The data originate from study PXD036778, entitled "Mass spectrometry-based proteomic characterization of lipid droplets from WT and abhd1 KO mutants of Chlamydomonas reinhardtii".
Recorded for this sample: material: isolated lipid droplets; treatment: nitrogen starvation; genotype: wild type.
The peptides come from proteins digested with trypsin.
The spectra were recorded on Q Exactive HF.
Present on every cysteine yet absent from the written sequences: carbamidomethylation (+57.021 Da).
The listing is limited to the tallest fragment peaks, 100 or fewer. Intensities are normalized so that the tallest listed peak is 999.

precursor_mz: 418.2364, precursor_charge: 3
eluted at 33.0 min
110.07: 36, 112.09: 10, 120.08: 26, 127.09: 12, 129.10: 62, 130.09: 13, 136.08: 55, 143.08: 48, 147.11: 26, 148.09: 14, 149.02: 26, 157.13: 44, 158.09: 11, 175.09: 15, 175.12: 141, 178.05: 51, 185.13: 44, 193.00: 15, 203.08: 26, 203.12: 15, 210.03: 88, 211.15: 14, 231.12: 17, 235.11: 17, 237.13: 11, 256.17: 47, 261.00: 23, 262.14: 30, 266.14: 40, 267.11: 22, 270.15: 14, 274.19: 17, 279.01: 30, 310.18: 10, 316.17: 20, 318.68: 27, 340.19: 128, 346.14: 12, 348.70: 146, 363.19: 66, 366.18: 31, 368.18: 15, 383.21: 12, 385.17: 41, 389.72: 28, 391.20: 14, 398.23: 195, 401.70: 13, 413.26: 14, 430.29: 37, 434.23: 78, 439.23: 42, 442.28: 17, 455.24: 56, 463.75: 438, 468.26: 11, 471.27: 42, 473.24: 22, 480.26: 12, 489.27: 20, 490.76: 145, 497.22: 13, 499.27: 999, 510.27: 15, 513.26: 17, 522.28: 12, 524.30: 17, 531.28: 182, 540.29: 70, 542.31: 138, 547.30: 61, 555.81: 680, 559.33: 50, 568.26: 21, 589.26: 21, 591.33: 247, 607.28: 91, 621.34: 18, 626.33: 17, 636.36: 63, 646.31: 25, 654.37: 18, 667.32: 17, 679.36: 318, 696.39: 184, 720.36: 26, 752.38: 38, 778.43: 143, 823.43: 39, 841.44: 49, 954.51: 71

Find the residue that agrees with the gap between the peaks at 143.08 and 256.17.
The match is leucine or isoleucine (L/I): gap 113.09, residue mass 113.08.

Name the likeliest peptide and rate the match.
AALAMVHEVRR - 99%

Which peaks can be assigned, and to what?
H immonium 110.07, R-17 immonium 112.09, b2 143.08, int AL-28 157.13, y1-17 158.09, int AM-28 175.09, y1 175.12, int AL 185.13, int AM 203.08, int MV-28 203.12, int MV 231.12, int VH 237.13, b3 256.17, int HE 267.11, int LAM 316.17, y5-17^2 340.19, y5^2 348.70, int VHE 366.18, int MVH 368.18, y6-17^2 389.72, y6^2 398.23, y3-17 413.26, y3 430.29, y7-17^2 455.24, y7^2 463.75, y8-17^2 490.76, int MVHE 497.22, y8^2 499.27, b10-17^2 531.28, y4-17 542.31, y9-17^2 547.30, y9^2 555.81, y4 559.33, y10^2 591.33, y5-17 679.36, y5 696.39, y6-17 778.43

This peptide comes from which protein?
H(+)-exporting diphosphatase (CHLRE_09g394436v5, A8J0B0), residues 591 to 601 (other genes whose proteins hold it: 1).

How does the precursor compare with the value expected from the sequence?
Theoretical m/z = 418.2363, thus error = +0.3 ppm.

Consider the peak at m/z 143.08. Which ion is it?
m/z 143.08: b2, the first 2 residues (AA), charge 1+.

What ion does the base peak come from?
Identity of m/z 499.27: y8^2 - the last 8 residues (AMVHEVRR), charge 2+.